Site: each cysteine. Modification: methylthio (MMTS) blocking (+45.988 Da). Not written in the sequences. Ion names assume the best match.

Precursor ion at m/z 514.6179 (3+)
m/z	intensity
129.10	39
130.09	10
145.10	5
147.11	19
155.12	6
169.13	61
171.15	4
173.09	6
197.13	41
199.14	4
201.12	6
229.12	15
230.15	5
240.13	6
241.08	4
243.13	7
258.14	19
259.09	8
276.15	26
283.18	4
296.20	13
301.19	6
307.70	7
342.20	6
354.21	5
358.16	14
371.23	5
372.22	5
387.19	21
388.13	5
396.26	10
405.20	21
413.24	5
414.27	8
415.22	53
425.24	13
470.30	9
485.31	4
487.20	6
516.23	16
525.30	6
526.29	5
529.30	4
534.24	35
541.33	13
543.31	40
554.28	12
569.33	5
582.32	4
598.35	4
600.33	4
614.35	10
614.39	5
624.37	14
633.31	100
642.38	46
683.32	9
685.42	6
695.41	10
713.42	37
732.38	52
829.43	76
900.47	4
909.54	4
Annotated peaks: 147.11 = y1 +K, 276.15 = y2 +E, 405.20 = y3 +E, 534.24 = y4 +E, 633.31 = y5 +V, 732.38 = y6 +V, 829.43 = y7 +P, 415.22 = y7^2, 900.47 = y8 +A, 173.09 = b2 +AT, 301.19 = b3 +K, 414.27 = b4 +L, 543.31 = b5 +E, 642.38 = b6 +V, 713.42 = b7 +A, 909.54 = b9 +PV, 569.33 = b11^2 +VE, 129.10 = y1-18, 130.09 = y1-17, 258.14 = y2-18, 387.19 = y3-18, 516.23 = y4-18, 283.18 = b3-18, 396.26 = b4-18, 525.30 = b5-18, 526.29 = b5-17, 624.37 = b6-18, 695.41 = b7-18, 145.10 = a2, 685.42 = a7, 169.13 = int PV-28, 171.15 = int VV-28, 197.13 = int PV, 199.14 = int VV, 201.12 = int EV-28, 229.12 = int EV, 230.15 = int TK, 241.08 = int EE-18, 243.13 = int LE, 259.09 = int EE, 296.20 = int PVV, 342.20 = int LEV, 358.16 = int VEE, 371.23 = int KLE, 388.13 = int EEE, 413.24 = int LEVA, 425.24 = int PVVE, 470.30 = int KLEV, 487.20 = int VEEE, 554.28 = int PVVEE, 683.32 = int PVVEEE
Peptide candidates:
1. ATKLEVAPVVEEEK | very high, 99%
Formula: C68H116N16O24
Share of listed intensity explained: 93%
Backbone bonds with an ion: 12 of 13
Protein: Biotin carboxyl carrier protein of acetyl-CoA carboxylase (AXG93_3932s1090, A0A176VKB0)
Protein positions: 69-82
Species: Marchantia polymorpha
Cleavage: one end was not made by the enzyme

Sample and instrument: The sample was obtained from Marchantia polymorpha. For digestion, trypsin was used. Instrument = Orbitrap Exploris 480; fragmentation = HCD.